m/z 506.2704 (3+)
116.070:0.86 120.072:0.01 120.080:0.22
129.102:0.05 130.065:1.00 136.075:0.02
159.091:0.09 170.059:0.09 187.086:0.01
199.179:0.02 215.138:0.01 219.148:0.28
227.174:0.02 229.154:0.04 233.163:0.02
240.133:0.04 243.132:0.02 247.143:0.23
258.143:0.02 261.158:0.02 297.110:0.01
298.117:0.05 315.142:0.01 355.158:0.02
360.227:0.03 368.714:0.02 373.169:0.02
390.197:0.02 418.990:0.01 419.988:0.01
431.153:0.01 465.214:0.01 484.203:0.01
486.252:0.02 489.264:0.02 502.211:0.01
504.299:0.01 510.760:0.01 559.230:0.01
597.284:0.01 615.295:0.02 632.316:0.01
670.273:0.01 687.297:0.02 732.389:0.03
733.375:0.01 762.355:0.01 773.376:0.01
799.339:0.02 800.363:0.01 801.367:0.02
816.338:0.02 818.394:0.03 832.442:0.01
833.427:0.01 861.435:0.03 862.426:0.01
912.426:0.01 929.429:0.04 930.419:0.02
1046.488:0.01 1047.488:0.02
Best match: VFIEKDEWQLLP
P(correct): 0.99
Formula: C73H109N15O20; Calculated mass: 1515.7973 Da; Share of listed intensity explained: 55%; Bonds covered: 7 of 11; Source protein: Uncharacterized protein (NITMOv2_1100, A0A0K2G985); Organism: Nitrospira moscoviensis; Neutral mass: 1515.789 Da
Peak annotations:
116.070:0.86[y1+] 120.072:0.01[?] 120.080:0.22[Imm-F]
129.102:0.05[?] 130.065:1.00[?] 136.075:0.02[?]
159.091:0.09[Imm-W] 170.059:0.09[?] 187.086:0.01[?]
199.179:0.02[int(LL-CO)] 215.138:0.01[int(IE-CO)] 219.148:0.28[a2+]
227.174:0.02[int(LL)] 229.154:0.04[y2+] 233.163:0.02[int(FI-CO)]
240.133:0.04[int(EK-H2O)] 243.132:0.02[int(IE)] 247.143:0.23[b2+]
258.143:0.02[int(EK)] 261.158:0.02[int(FI)] 297.110:0.01[?]
298.117:0.05[?] 315.142:0.01[int(WQ)] 355.158:0.02[int(EKD-H2O)]
360.227:0.03[b3+] 368.714:0.02[?] 373.169:0.02[int(EKD)]
390.197:0.02[?] 418.990:0.01[?] 419.988:0.01[?]
431.153:0.01[int(DEW)] 465.214:0.01[?] 484.203:0.01[?]
486.252:0.02[int(IEKD)] 489.264:0.02[b4+] 502.211:0.01[int(EKDE)]
504.299:0.01[?] 510.760:0.01[?] 559.230:0.01[?]
597.284:0.01[?] 615.295:0.02[?] 632.316:0.01[?]
670.273:0.01[?] 687.297:0.02[?] 732.389:0.03[b6+]
733.375:0.01[?] 762.355:0.01[?] 773.376:0.01[?]
799.339:0.02[?] 800.363:0.01[?] 801.367:0.02[?]
816.338:0.02[?] 818.394:0.03[?] 832.442:0.01[?]
833.427:0.01[?] 861.435:0.03[b7+] 862.426:0.01[?]
912.426:0.01[?] 929.429:0.04[?] 930.419:0.02[?]
1046.488:0.01[?] 1047.488:0.02[?]

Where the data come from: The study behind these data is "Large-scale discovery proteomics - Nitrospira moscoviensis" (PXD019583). This one is from Nitrospira moscoviensis. Sample conditions: run type: fraction series; strain: M-1; genome: NZ_CP011801.1; material: cells; medium: NOB mineral salts medium with nitrite; setting: membrane bioreactor, steady state; extract: soluble protein fraction, high pH reversed-phase fractionated; fraction: high pH fraction 6. Proteins were proteolysed with trypsin. For these measurements the instrument was Q Exactive.